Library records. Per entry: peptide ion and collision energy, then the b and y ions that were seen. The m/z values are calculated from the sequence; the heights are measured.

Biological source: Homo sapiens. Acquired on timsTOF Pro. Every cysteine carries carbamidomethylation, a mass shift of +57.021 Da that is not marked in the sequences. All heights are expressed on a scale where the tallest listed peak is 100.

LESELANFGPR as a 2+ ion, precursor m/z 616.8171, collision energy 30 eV
* (243.134,100) [b2]
* (272.172,59) [y2]
* (329.193,43) [y3]
* (330.166,91) [b3]
* (459.209,29) [b4]
* (572.293,97) [b5]
* (590.305,100) [y5]
* (643.330,79) [b6]
* (661.342,61) [y6]
* (757.373,25) [b7]
* (774.426,82) [y7]
* (903.468,60) [y8]
* (990.500,86) [y9]
* (1119.543,38) [y10]

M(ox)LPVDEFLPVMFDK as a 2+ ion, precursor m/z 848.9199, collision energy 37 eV
* (261.127,26) [b2]
* (262.140,44) [y2]
* (358.180,53) [b3]
* (409.208,27) [y3]
* (457.248,17) [b4]
* (540.249,36) [y4]
* (572.275,38) [b5]
* (639.317,16) [y5]
* (701.317,31) [b6]
* (736.370,100) [y6]
* (848.386,46) [b7]
* (849.454,57) [y7]
* (961.470,82) [b8]
* (996.522,21) [y8]
* (1125.565,26) [y9]
* (1240.592,38) [y10]
* (1288.632,33) [b11]
* (1339.660,6) [y11]
* (1436.713,34) [y12]

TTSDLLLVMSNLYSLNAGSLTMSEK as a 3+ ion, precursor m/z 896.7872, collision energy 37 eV
* (631.330,74) [b6]
* (708.360,60) [y6]
* (852.413,100) [y8]
* (923.440,68) [y17^2+]
* (1037.493,64) [y10]

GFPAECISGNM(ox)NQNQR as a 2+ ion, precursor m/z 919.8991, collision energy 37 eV
* (373.187,17) [b4]
* (775.344,100) [b7]
* (806.357,35) [y6]
* (862.376,82) [b8]
* (919.398,62) [b9]
* (920.400,63) [y7]
* (977.422,53) [y8]
* (1033.441,45) [b10]
* (1064.454,82) [y9]
* (1177.538,62) [y10]
* (1466.611,58) [y12]